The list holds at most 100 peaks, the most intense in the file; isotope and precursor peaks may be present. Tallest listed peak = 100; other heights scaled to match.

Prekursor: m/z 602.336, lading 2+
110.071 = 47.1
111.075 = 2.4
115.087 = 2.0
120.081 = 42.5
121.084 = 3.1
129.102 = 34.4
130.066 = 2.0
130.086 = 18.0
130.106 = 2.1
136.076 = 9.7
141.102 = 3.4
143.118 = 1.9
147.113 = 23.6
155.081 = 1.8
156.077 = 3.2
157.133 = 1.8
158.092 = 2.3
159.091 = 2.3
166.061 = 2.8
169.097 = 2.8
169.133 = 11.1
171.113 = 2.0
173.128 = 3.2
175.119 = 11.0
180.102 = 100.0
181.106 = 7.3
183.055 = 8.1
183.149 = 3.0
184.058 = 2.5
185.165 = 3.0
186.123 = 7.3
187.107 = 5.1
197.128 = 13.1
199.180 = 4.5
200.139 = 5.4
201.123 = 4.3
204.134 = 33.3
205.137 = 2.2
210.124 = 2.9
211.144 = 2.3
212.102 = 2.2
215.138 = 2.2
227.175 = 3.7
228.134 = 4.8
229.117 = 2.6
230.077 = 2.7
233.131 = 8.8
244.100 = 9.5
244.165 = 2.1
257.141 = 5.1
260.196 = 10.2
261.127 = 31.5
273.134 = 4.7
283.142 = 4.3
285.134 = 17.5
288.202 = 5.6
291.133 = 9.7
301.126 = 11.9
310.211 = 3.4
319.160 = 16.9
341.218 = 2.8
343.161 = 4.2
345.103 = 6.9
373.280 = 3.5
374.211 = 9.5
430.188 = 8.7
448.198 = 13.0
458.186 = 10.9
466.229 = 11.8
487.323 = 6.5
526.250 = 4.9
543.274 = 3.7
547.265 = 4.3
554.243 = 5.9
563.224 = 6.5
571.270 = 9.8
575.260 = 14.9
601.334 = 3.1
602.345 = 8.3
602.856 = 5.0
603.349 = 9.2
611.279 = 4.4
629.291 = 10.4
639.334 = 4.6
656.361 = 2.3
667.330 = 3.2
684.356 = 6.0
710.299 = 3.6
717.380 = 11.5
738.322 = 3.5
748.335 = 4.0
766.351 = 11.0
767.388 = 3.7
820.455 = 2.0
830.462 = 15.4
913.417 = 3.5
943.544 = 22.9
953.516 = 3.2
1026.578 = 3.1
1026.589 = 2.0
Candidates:
* LM(ox)LLDDNLLK (very strong)
Mods: oxidation on M2
Theoretical neutral mass: 1202.6581 Da
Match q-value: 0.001
Order not fixed by the main ion series: L1-M2
Peak annotations: [(147.113, "y(1)"), (260.196, "y(2)"), (373.280, "y(3)"), (487.323, "y(4)"), (717.380, "y(6)"), (830.462, "y(7)"), (943.544, "y(8)"), (261.127, "b(2)"), (374.211, "b(3)"), (129.102, "y(1)-18"), (130.086, "y(1)-17"), (1026.578, "y(9)-64"), (197.128, "b(2)-64"), (310.211, "b(3)-64"), (767.388, "b(7)-64"), (233.131, "a(2)"), (130.106, "y(1)-18 iso1")]

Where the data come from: Species listed for the study: Spodoptera frugiperda and Trichoplusia ni. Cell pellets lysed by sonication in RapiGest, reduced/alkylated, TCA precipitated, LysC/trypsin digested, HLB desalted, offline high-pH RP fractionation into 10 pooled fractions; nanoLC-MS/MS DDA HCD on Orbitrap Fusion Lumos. The sample: strain: Sf21; material: cells; extract: tryptic peptides, high pH reversed-phase prefractionated; method: MaxQuant Andromeda peak list, HCD FTMS. Digestion of the proteins employed trypsin. Note that fragments of known charge are reported as if singly charged.